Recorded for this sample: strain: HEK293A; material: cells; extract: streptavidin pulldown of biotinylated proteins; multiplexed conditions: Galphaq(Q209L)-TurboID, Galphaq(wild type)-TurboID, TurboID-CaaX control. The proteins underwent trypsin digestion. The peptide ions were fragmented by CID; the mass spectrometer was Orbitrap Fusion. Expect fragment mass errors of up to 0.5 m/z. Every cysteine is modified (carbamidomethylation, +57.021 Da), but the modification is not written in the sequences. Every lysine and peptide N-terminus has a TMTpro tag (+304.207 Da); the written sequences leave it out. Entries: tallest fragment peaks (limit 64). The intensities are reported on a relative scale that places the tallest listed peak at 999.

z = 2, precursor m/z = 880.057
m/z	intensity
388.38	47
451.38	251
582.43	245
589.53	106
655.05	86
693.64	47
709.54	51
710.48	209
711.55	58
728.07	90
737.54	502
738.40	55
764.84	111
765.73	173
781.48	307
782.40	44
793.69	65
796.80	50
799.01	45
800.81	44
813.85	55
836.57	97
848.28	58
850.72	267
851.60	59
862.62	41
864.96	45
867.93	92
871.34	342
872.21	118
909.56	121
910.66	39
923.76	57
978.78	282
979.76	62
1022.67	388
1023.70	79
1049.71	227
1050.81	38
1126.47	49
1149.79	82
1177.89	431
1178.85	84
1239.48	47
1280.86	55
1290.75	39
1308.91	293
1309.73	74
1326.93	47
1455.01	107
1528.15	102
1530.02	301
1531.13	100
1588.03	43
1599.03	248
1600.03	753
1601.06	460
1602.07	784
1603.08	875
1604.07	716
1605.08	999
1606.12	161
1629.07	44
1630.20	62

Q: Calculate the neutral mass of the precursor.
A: Mass (neutral) 1758.099 Da, computed as (m/z − 1.00728) × 2.

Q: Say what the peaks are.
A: y(1) = 451.38, y(2) = 582.43, b(5)(2+) = 589.53, b(6)(2+) = 655.05, a(1) = 709.54, y(3) = 710.48, y(3) M+1 = 711.55, b(1) = 737.54, b(1) M+1 = 738.40, y(4) = 781.48, y(4) M+1 = 782.40, b(2) = 850.72, b(2) M+1 = 851.60, p-H2O(2+) = 871.34, y(5) = 909.56, y(5) M+1 = 910.66, b(3) = 978.78, b(3) M+1 = 979.76, y(6) = 1022.67, y(6) M+1 = 1023.70, b(4) = 1049.71, b(4) M+1 = 1050.81, a(5) = 1149.79, b(5) = 1177.89, b(5) M+1 = 1178.85, a(6) = 1280.86, b(6)-H2O = 1290.75, b(6) = 1308.91, b(6) M+1 = 1309.73

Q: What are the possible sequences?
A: KLQAQMK
How sure: 0.99

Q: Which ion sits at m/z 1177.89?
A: What appears at m/z 1177.89 is b(5), namely the first 5 residues (KLQAQ), charge 1+.